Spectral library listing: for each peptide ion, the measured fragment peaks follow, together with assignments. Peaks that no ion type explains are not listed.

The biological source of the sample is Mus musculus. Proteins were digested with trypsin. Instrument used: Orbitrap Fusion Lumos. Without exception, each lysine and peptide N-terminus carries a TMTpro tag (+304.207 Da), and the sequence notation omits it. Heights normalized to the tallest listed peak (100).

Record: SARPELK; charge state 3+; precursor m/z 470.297
mass=112.09, height=13 imm(R-17)
mass=305.21, height=54 whole tag
mass=350.21, height=15 b4-17^2
mass=392.25, height=26 b1
mass=395.75, height=10 y4^2
mass=433.31, height=26 y1-18
mass=451.32, height=100 y1
mass=463.28, height=26 b2
mass=564.40, height=49 y2
mass=602.36, height=59 b3-17
mass=619.39, height=45 b3
mass=693.45, height=17 y3
mass=790.50, height=53 y4
mass=828.45, height=19 b5-17
mass=845.48, height=33 b5
Confidence in the match: 99%

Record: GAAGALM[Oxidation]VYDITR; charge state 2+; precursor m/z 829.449
mass=158.09, height=4 y1-17
mass=175.12, height=41 y1
mass=259.14, height=16 y2-17
mass=276.17, height=10 y2
mass=305.21, height=7 whole tag
mass=362.24, height=17 b1
mass=372.22, height=7 y3-17
mass=389.25, height=100 y3
mass=405.28, height=11 a2
mass=433.27, height=21 b2
mass=476.31, height=5 a3
mass=487.25, height=5 y4-17
mass=504.28, height=8 y4
mass=504.31, height=20 b3
mass=561.33, height=13 b4
mass=604.37, height=7 a5
mass=632.37, height=45 b5
mass=650.31, height=4 y5-17
mass=667.34, height=10 y5
mass=717.46, height=9 a6
mass=745.45, height=57 b6
mass=766.41, height=12 y6
mass=820.44, height=4 precursor-18^2
mass=849.44, height=13 y7-64
mass=892.48, height=11 b7
mass=927.56, height=11 b8-64
mass=962.53, height=7 y8-64
mass=991.55, height=3 b8
mass=1090.59, height=24 y10-64
mass=1161.62, height=20 y11-64
mass=1205.64, height=24 b10-64
mass=1232.66, height=15 y12-64
mass=1269.64, height=7 b10
mass=1364.72, height=20 b11-18
Confidence in the match: 99%